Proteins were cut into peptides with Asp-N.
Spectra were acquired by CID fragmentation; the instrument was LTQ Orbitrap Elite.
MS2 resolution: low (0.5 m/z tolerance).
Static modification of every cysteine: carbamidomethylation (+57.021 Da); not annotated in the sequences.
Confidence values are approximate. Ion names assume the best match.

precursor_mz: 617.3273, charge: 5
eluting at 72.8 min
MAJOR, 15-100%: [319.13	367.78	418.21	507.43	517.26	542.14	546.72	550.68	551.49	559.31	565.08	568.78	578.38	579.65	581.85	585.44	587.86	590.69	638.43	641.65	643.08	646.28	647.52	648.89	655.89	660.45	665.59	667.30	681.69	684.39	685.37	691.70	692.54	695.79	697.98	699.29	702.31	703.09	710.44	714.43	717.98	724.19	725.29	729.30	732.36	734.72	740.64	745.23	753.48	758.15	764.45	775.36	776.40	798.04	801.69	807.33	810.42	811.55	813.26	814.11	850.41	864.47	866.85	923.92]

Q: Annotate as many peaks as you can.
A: 319.13 (y3 +SRG) | 418.21 (y4 +V) | 517.26 (y5 +V) | 646.28 (y6 +E) | 732.36 (y13^2) | 648.89 (y17^3) | 697.98 (y18^3 +F) | 740.64 (y19^3 +Q) | 864.47 (b8) | 810.42 (b14^2) | 866.85 (b15^2 +I) | 923.92 (b16^2 +L) | 775.36 (b7-H2O)

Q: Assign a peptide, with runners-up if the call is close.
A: DIRGSYTAQFEHTIILHPTQKEVVSRG - 0.99

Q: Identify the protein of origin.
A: Methionine aminopeptidase 2 (fma2, O60085), residues 397 to 423.

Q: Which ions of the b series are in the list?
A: b8, b14, b15 and b16.